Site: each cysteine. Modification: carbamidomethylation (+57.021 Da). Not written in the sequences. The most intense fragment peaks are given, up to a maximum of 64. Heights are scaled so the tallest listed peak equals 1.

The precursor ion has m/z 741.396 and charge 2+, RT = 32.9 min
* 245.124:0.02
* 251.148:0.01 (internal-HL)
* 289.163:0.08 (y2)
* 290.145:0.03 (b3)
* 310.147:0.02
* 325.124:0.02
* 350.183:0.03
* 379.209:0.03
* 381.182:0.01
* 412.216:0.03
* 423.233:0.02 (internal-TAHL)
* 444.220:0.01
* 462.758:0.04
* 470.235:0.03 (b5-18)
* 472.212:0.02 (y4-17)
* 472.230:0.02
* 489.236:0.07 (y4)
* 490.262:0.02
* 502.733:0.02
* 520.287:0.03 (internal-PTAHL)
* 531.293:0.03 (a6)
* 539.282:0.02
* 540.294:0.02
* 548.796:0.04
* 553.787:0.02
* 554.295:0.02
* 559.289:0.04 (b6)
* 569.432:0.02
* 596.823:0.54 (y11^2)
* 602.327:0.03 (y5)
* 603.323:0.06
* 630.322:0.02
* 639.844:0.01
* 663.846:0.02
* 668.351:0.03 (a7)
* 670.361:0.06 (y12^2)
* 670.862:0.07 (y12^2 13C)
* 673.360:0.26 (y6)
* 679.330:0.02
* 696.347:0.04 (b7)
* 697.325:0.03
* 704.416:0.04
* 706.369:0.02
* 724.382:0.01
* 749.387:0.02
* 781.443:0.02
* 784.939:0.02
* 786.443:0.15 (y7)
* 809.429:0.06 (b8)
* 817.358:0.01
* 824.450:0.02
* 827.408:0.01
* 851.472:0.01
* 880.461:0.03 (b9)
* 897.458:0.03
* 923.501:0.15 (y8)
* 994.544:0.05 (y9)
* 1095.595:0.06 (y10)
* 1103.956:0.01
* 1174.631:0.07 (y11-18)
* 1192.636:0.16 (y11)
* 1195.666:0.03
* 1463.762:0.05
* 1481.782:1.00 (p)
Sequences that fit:
1. AAFPTAHLAIAENR (confidence 99%)
Mods: none
Calculated mass: 1480.7787 Da
Matched intensity: 78%
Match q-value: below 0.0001
From protein: Glycosyltransferase family 99 protein WbsX (CCNA_00669, A0A0H3C4C1)

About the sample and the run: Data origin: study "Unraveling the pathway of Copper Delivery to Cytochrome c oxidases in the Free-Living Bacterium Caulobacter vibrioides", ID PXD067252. The sample was taken from Caulobacter vibrioides NA1000. Conditions of this sample: strain: NA1000; material: whole cells. The sample was digested using trypsin. Acquired on timsTOF Pro.